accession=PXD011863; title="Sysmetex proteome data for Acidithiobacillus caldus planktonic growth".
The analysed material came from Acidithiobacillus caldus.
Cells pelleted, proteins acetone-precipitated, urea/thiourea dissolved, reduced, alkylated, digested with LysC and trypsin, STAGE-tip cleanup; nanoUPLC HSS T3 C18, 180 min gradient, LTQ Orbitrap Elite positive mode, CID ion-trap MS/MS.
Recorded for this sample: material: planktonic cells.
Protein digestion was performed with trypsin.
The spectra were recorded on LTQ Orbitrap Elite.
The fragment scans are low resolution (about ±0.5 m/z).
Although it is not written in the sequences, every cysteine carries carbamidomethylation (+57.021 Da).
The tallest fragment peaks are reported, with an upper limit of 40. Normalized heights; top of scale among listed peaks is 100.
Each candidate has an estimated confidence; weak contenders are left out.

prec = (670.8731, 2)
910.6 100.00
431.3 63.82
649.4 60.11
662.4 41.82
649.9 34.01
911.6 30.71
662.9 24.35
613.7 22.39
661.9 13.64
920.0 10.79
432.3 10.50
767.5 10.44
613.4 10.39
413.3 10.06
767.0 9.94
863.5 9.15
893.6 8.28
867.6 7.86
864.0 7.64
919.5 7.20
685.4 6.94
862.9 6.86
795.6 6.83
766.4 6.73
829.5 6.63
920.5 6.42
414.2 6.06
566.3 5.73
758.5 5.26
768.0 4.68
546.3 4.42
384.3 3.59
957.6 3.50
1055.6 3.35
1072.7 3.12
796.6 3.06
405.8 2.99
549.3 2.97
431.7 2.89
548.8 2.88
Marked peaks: 384.3 b3+ | 413.3 y4-H2O+ | 431.3 y4+ | 546.3 y5+ | 566.3 b5-NH3+ | 613.7 y11++ | 661.9 prec-H2O++ | 758.5 y7+ | 767.5 a7+ | 795.6 b7+ | 796.6 b7+ M+1 | 829.5 y8+ | 893.6 b8-NH3+ | 910.6 b8+ | 911.6 b8+ M+1 | 957.6 y9+
Matches: {"(carb)-ALRQALVDQGAR": "very likely, 85%"}
Modified residues: carbamylation on the N-terminus; Chemical formula: C55H97N21O18; Error: -0.3 ppm; Intensity explained: 51%; Cleavages seen: 6 of 11; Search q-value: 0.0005; Taxon: Acidithiobacillus caldus; Observed mass: 1339.732 Da; Order not fixed by the main ion series: L2-R3, L6-V7, Q9-R12